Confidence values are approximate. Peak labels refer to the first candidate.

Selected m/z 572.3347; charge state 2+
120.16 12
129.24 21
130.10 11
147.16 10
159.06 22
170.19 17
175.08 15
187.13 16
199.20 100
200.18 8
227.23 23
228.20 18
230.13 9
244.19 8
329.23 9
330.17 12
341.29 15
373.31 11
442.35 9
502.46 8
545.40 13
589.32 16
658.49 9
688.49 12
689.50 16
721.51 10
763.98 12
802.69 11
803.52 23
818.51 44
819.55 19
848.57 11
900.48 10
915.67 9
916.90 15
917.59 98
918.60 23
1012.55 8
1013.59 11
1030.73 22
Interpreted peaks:
- 129.24: y1-H2O
- 147.16: y1
- 199.20: a2
- 227.23: b2
- 341.29: b3
- 373.31: y3
- 502.46: y4
- 589.32: y5
- 688.49: y6
- 803.52: y7
- 917.59: y8
- 918.60: y8 M+1
- 1012.55: y9-H2O
- 1013.59: y9-NH3
- 1030.73: y9
Best hit: IINDVSELIK, probability 99%
Mods: none
Calculated mass: 1142.6547 Da
Mass error: +0.1 ppm
Matched intensity: 54%
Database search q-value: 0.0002
Protein match: Glutamate--tRNA ligase (gltX, P57173)

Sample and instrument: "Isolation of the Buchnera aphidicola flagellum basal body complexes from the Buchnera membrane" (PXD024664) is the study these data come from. The sample under study is from Buchnera aphidicola str. APS (Acyrthosiphon pisum). Sample details: strain: APS (symbiont of Acyrthosiphon pisum); material: Buchnera cells isolated from pea aphids; host: Acyrthosiphon pisum line LSR1, 4th instar. Proteolysis was carried out with trypsin. The mass spectrometer was Orbitrap Fusion. Fragments were measured at unit resolution, so match them within 0.5 m/z.